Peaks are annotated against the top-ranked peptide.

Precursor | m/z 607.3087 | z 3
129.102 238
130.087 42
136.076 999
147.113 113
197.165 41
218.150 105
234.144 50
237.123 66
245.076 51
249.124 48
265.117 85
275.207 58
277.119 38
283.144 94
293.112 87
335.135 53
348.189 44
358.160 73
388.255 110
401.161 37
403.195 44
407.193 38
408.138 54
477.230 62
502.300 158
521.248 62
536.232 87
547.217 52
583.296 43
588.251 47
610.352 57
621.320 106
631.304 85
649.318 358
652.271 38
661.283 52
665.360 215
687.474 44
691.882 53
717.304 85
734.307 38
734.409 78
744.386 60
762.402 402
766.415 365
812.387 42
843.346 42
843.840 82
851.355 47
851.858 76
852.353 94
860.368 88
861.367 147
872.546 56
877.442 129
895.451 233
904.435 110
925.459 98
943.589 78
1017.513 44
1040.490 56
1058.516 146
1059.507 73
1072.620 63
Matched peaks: 129.102 (y1-H2O), 130.087 (y1-NH3), 136.076 (imm(Y)), 147.113 (y1), 218.150 (y2), 237.123 (internal TY-CO), 245.076 (internal DE), 265.117 (internal TY), 293.112 (internal YE), 335.135 (internal YNG), 358.160 (internal DEI), 388.255 (y4), 407.193 (b3), 408.138 (internal YDE), 502.300 (y5), 521.248 (y9-NH3²⁺), 536.232 (b4), 621.320 (a5), 631.304 (b5-H2O), 649.318 (b5), 665.360 (y6), 734.409 (a6), 744.386 (b6-H2O), 762.402 (b6), 766.415 (y7), 877.442 (y8-H2O), 895.451 (y8), 925.459 (b7), 1040.490 (y9-H2O), 1058.516 (y9)
Peptide: KYDEILYETYNGIAK, 0.99
Modified residues: none
Formula: C84H126N18O27
Calculated mass: 1818.9040 Da
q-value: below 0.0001
Measured neutral mass: 1818.904 Da
Order taken from the database: K1-D3, G12-I13

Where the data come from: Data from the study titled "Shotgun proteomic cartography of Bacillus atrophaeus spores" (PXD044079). The biological source of the sample is Bacillus atrophaeus ATCC 9372. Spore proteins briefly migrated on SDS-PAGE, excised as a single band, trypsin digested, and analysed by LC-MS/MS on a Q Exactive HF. Recorded for this sample: strain: ATCC 9372; material: spores; extract: SDS-PAGE single band, trypsin digest. The peptides come from proteins digested with trypsin. Acquired on Q Exactive HF.